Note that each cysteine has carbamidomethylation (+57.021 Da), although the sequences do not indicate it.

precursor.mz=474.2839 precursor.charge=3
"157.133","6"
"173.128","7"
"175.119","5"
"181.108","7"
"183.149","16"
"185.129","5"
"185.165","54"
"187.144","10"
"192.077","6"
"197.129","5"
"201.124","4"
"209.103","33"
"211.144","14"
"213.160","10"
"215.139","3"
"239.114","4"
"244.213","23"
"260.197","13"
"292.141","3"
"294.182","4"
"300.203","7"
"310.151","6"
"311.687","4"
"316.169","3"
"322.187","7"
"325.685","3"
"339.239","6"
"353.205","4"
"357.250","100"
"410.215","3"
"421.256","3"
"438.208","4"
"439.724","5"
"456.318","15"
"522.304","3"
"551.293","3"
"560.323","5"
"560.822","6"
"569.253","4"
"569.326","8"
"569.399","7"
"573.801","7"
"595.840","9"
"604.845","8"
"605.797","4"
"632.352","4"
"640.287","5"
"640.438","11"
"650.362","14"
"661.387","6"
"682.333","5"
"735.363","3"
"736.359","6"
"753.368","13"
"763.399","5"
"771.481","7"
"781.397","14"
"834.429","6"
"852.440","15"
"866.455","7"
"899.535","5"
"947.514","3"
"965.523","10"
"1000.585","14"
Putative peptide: VIAHTQMALVPLK
Confidence: confident, 99%
Also possible: none found
PTMs: none
Chemical formula: C65H113N17O16S
Theoretical neutral mass: 1419.8272 Da
Bonds covered: 11 of 12
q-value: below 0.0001
Observed mass: 1419.830 Da
Order not shown by the fragments: L12-K13
Fragment matches:
157.13  internal IA-CO
181.11  internal AH-CO
183.15  internal PL-CO
185.13  internal IA
185.17  a2
197.13  internal VP
209.10  internal AH
211.14  internal PL
213.16  b2
239.11  internal HT
260.20  y2
292.14  internal AHT-H2O
310.15  internal AHT
316.17  internal MAL
322.19  internal IAH
325.69  b6++
339.24  y3-H2O
357.25  y3
421.26  b4
438.21  internal AHTQ
456.32  y4
522.30  b5
560.32  y10-H2O++
560.82  y10-H2O++ M+1
569.33  y10++
569.40  y5
595.84  y11-H2O++
604.85  y11++
632.35  b6-H2O
640.44  y6
650.36  b6
661.39  y12++
763.40  b7-H2O
771.48  y7
781.40  b7
834.43  b8-H2O
852.44  b8
899.54  y8
947.51  b9-H2O
965.52  b9
1000.59  y9

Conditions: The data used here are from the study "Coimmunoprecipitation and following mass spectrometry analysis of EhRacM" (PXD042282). The analysed material came from Entamoeba histolytica HM-1:IMSS. Recorded for this sample: strain: HM-1:IMSS; material: trophozoites; genotype: empty vector (pEhEx-HA mock); treatment: DSP crosslinking; medium: BIS medium; extract: anti-HA co-immunoprecipitation eluate. Protease used: trypsin. Run on Orbitrap Fusion Lumos.